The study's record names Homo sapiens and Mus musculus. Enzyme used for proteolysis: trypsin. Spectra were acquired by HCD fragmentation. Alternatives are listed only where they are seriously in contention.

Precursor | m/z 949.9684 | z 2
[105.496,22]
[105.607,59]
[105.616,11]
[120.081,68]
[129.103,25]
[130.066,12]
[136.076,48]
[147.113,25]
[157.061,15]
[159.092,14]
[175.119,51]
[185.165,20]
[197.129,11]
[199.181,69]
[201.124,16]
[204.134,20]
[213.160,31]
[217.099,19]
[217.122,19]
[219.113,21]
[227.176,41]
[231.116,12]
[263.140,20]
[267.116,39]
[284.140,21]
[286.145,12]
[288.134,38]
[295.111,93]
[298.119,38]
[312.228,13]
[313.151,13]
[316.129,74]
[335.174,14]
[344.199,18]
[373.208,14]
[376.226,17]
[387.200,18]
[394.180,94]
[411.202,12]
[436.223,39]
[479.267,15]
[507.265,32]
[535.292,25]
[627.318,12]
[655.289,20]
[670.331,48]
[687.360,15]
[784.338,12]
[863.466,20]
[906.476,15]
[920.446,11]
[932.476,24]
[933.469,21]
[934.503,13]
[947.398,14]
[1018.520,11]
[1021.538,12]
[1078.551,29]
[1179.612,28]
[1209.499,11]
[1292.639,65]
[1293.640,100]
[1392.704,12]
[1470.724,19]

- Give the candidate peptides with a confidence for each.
  EWISGFTGSAGTAVVTMGK
Conf.: 99%

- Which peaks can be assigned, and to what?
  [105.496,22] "?"
[105.607,59] "?"
[105.616,11] "?"
[120.081,68] "imm F"
[129.103,25] "y1-H2O"
[130.066,12] "?"
[136.076,48] "?"
[147.113,25] "y1"
[157.061,15] "?"
[159.092,14] "imm W"
[175.119,51] "?"
[185.165,20] "?"
[197.129,11] "?"
[199.181,69] "?"
[201.124,16] "?"
[204.134,20] "y2"
[213.160,31] "?"
[217.099,19] "?"
[217.122,19] "?"
[219.113,21] "?"
[227.176,41] "?"
[231.116,12] "?"
[263.140,20] "?"
[267.116,39] "?"
[284.140,21] "?"
[286.145,12] "?"
[288.134,38] "a2"
[295.111,93] "?"
[298.119,38] "b2-H2O"
[312.228,13] "?"
[313.151,13] "?"
[316.129,74] "b2"
[335.174,14] "y3"
[344.199,18] "?"
[373.208,14] "?"
[376.226,17] "?"
[387.200,18] "internal-WIS"
[394.180,94] "?"
[411.202,12] "b3-H2O"
[436.223,39] "y4"
[479.267,15] "?"
[507.265,32] "?"
[535.292,25] "y5"
[627.318,12] "?"
[655.289,20] "?"
[670.331,48] "?"
[687.360,15] "?"
[784.338,12] "?"
[863.466,20] "y9"
[906.476,15] "?"
[920.446,11] "?"
[932.476,24] "?"
[933.469,21] "?"
[934.503,13] "y10"
[947.398,14] "?"
[1018.520,11] "?"
[1021.538,12] "y11"
[1078.551,29] "y12"
[1179.612,28] "y13"
[1209.499,11] "?"
[1292.639,65] "?"
[1293.640,100] "?"
[1392.704,12] "?"
[1470.724,19] "y16"

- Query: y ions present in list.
  y1, y2, y3, y4, y5, y9, y10, y11, y12, y13 and y16.

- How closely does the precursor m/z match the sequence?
  From the calculated m/z, 949.9695, an error of -1.1 ppm follows.